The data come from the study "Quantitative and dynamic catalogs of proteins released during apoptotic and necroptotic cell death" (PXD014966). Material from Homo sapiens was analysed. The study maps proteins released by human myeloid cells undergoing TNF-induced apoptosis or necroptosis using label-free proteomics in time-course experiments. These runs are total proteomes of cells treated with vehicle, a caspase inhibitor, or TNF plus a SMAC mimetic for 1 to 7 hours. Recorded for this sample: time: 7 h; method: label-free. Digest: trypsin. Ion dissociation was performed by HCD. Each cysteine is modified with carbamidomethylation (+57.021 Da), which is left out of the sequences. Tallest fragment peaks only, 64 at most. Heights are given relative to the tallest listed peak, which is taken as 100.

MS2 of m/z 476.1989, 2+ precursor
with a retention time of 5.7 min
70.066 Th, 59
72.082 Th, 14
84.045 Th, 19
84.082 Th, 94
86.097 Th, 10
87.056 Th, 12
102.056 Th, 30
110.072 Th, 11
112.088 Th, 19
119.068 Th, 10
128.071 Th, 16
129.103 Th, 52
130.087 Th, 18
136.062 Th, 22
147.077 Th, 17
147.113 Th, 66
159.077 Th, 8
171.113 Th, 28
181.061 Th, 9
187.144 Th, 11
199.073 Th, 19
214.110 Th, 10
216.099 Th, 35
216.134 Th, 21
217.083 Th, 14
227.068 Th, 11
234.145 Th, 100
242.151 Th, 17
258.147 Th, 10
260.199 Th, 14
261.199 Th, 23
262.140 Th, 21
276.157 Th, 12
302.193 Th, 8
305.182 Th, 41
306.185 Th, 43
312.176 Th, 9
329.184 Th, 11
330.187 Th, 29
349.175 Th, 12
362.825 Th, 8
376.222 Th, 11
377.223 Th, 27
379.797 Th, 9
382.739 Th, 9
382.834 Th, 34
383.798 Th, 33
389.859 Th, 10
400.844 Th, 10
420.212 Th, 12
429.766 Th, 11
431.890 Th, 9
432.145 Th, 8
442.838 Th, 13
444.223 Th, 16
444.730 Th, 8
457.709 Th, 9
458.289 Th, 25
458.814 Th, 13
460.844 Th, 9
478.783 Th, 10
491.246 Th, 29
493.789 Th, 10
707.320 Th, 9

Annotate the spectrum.
imm. E-H2O at 84.045, imm. K-NH3 at 84.082, a1 at 102.056, y1-H2O at 129.103, y1-NH3 at 130.087, y1 at 147.113, y2-H2O at 216.134, a2 at 217.083, b2-H2O at 227.068, y2 at 234.145, y3 at 349.175, y4 at 420.212, y5 at 491.246, y7 at 707.320

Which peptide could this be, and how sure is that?
EDSEAADSK
P(correct): 0.99
Other possibilities: none found

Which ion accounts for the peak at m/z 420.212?
The annotation at m/z 420.212 is y4, which stands for the last 4 residues (ADSK), charge 1+.

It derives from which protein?
Beta/gamma crystallin domain-containing protein 1 (CRYBG1, Q9Y4K1), residues 816 to 824.

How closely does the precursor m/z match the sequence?
The computed m/z is 476.1987; the error is therefore +0.4 ppm.